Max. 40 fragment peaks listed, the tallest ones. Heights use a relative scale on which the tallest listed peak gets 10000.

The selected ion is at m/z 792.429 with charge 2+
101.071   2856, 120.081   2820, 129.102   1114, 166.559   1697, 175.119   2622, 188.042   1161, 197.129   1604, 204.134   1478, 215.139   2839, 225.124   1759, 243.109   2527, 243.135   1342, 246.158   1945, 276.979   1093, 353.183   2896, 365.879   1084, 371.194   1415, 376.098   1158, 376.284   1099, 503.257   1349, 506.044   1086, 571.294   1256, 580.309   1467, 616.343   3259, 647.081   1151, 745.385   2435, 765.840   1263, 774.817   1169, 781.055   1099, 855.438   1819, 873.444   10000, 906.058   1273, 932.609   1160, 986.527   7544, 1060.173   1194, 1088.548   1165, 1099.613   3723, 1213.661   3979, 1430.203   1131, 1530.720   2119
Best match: ELQNLIQELQQ(deam)AR
Reliability: more likely than not, 65%
Not ruled out: ELQNLIQELQ(deam)QAR (less likely, 35%)
From protein: Calbindin (CALB1, P05937) | Protein positions: 35-47 | Precursor neutral mass: 1582.843 Da
What each peak is (first sequence): 873.444 y7; 986.527 y8; 1213.661 y10; 1099.613 y9; 616.343 y5; 353.183 b3-H2O; 101.071 Q immonium; 215.139 a2; 175.119 y1; 243.109 internal QN; 745.385 y6; 246.158 y2; 855.438 y7-H2O; 225.124 b2-H2O; 580.309 b5-H2O; 371.194 b3; 503.257 y4; 243.135 b2

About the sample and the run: The sample analysed here came from Homo sapiens. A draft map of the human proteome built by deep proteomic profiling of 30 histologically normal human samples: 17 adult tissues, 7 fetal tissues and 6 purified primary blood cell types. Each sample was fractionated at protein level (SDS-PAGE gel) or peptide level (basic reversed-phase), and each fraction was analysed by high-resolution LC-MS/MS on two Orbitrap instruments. Proteolytic enzyme: trypsin. The method of fragmentation was HCD.